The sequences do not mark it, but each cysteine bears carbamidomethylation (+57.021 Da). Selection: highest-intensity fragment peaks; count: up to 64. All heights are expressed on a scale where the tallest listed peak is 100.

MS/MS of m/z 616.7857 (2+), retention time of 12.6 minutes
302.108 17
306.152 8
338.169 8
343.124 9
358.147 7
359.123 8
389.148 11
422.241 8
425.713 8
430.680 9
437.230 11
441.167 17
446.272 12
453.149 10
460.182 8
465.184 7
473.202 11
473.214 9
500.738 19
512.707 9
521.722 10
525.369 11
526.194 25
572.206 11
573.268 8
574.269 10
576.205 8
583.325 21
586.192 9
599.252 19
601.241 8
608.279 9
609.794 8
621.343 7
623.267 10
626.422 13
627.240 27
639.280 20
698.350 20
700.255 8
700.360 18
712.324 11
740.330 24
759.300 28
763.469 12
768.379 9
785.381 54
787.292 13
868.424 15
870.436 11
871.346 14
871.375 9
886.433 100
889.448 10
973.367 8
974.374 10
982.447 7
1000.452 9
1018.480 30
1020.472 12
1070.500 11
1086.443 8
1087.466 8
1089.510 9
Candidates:
#1 SGAMTSDHWIK - 99%
Calculated monoisotopic mass: 1231.5656 Da
Error: -7.1 ppm
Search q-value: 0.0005
Residues whose order the peaks leave open: G2-M4
Assigned peaks:
ion	m/z
internal-TSDH	441.167
y3+	446.272
internal-SDHW	526.194
y10++	573.268
y4+	583.325
y5+	698.350
a8+	759.300
y6+	785.381
b8+	787.292
y7-H2O+	868.424
y7+	886.433
b9+	973.367
y8-NH3+	1000.452
y9-H2O+	1070.500
b10+	1086.443

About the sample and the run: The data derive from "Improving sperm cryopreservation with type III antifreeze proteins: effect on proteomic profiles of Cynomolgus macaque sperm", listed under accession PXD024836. Experimental condition: organism: Macaca fascicularis; material: sperm. The protease used was trypsin. Measurements were performed with timsTOF Pro as the instrument.